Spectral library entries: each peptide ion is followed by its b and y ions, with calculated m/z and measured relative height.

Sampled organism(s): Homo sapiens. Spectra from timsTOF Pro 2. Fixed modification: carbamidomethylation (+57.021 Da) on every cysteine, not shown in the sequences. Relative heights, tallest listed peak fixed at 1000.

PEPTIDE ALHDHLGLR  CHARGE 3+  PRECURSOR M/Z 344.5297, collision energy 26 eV
[
161.597;26 b3²⁺
298.187;344 y5²⁺
322.187;119 b3
345.224;239 y3
424.230;494 y7²⁺
437.214;304 b4
458.309;330 y4
480.772;213 y8²⁺
574.273;497 b5
595.367;744 y5
710.394;1000 y6
847.453;136 y7
]

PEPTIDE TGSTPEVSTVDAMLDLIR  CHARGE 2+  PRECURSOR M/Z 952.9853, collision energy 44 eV
[
347.156;588 b4
401.287;901 y3
516.314;1000 y4
573.251;153 b6
629.398;344 y5
672.320;382 b7
759.352;473 b8
760.439;603 y6
831.476;389 y7
860.400;69 b9
946.503;763 y8
959.468;573 b10
1045.571;405 y9
1074.495;153 b11
1146.619;366 y10
1233.651;740 y11
1332.719;489 y12
1558.815;366 y14
]

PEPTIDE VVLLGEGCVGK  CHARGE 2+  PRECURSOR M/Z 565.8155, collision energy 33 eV
[
312.228;672 b3
425.312;1000 b4
463.233;936 y4
520.255;520 y5
649.297;496 y6
706.319;792 y7
819.403;968 y8
828.428;608 b8
932.487;528 y9
984.518;560 b10
1031.555;936 y10
]